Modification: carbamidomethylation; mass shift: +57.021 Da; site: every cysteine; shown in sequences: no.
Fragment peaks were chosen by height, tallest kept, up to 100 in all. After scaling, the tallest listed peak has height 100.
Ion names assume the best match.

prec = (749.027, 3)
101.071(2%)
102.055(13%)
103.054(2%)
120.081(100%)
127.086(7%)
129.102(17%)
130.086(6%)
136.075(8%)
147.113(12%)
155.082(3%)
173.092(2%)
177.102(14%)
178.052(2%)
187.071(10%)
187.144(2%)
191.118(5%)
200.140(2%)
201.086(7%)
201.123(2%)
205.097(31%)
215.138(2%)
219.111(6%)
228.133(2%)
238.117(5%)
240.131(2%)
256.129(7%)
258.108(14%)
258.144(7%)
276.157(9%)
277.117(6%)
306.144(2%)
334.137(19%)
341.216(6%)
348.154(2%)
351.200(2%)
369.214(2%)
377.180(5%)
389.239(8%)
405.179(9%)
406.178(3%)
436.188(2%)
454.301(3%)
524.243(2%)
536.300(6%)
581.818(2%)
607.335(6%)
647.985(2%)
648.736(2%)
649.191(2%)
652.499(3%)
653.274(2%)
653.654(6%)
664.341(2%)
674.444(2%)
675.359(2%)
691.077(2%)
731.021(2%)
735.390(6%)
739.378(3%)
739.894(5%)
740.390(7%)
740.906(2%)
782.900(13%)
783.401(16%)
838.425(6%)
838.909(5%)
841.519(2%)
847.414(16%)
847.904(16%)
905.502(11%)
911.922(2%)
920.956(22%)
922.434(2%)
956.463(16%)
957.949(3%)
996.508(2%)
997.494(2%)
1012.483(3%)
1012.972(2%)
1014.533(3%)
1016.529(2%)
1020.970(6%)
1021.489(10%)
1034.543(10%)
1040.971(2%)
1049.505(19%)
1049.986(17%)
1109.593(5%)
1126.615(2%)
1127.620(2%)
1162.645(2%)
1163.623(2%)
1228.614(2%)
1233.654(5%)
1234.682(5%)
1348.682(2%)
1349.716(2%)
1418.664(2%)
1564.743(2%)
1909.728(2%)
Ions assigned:
* 101.071 = Q immonium
* 102.055 = E immonium
* 120.081 = F immonium
* 129.102 = y1-H2O
* 130.086 = y1-NH3
* 147.113 = y1
* 173.092 = int EA-CO
* 177.102 = a2
* 187.071 = int GE
* 191.118 = int AF-CO
* 200.140 = int AK
* 201.086 = int EA
* 205.097 = b2
* 219.111 = int AF
* 258.108 = int GEA
* 258.144 = y2-H2O
* 276.157 = y2
* 277.117 = int FE
* 306.144 = a3
* 334.137 = b3
* 348.154 = int EAF
* 377.180 = a4
* 389.239 = y3
* 405.179 = b4
* 536.300 = y4
* 581.818 = y10 2+
* 607.335 = y5
* 735.390 = y6
* 739.378 = y13 2+
* 782.900 = y14 2+
* 783.401 = y14 2+ 13C
* 838.425 = y15-H2O 2+
* 838.909 = y15-NH3 2+
* 847.414 = y15 2+
* 905.502 = y8
* 920.956 = y16 2+
* 956.463 = y17 2+
* 1012.483 = y18-NH3 2+
* 1016.529 = y9-H2O
* 1034.543 = y9
* 1040.971 = b19-H2O 2+
* 1049.505 = y19 2+
* 1049.986 = b19 2+
* 1162.645 = y10
Peptide: FGEAFESEDAKEGIQAFLEK (prob. 99%)
Modified residues: none
Matched intensity: 73%
Cleavages seen: 16 of 19
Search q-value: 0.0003
Protein: Probable enoyl-CoA hydratase (fadB, P94549)
Residues: 231-250
Organism: Bacillus subtilis
Order not fixed by the main ion series: E8-A10, G13-I14

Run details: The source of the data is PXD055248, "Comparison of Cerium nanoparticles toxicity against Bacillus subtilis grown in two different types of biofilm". Taxonomy: Bacillus subtilis. The study compares the proteome of Bacillus subtilis grown in two biofilm modes, pellicle biofilm and swarming, and the bacterial response to cerium oxide and SiO2 nanoparticles at high and low concentrations in each mode. Shotgun proteomics was used to find differences linked to growth mode, such as sporulation, and to nanoparticle exposure, such as iron homeostasis. The sample: strain: NCIB3610. The digestion used trypsin. Data acquired on Q Exactive.